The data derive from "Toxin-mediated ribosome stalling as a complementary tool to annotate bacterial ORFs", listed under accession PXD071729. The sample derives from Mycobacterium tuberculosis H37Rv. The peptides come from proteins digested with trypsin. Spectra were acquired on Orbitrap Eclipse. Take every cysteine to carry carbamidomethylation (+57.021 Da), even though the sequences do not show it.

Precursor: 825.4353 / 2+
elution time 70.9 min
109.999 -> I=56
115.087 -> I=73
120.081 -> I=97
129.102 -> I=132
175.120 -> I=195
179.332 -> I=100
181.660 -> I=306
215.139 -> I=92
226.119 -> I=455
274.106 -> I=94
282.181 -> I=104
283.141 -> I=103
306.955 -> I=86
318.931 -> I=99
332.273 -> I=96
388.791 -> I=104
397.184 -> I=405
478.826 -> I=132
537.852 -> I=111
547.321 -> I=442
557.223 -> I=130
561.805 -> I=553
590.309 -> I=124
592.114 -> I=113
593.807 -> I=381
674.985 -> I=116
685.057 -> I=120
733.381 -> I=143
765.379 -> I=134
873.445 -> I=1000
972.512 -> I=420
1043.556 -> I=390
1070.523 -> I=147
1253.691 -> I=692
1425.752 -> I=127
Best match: PQGNPLAVPNDGLTTR (near certain)
Monoisotopic mass: 1648.8533 Da
Explained intensity: 55%
Source protein: Probable cob(I)alamin adenosyltransferase CobO (Corrinoid adenosyltransferase) (Corrinoid adotransferase activity) (cobO, I6Y1V6)
Organism: Mycobacterium tuberculosis
Order not fixed by the main ion series: P1-Q2, P5-L6, P9-D11, G12-T15
What each peak is: y8 (873.445), y12 (1253.691), b2 (226.119), y5 (547.321), y9 (972.512), b4 (397.184), y10 (1043.556), y1 (175.120), int. PLA (282.181), b3 (283.141), int. LT (215.139)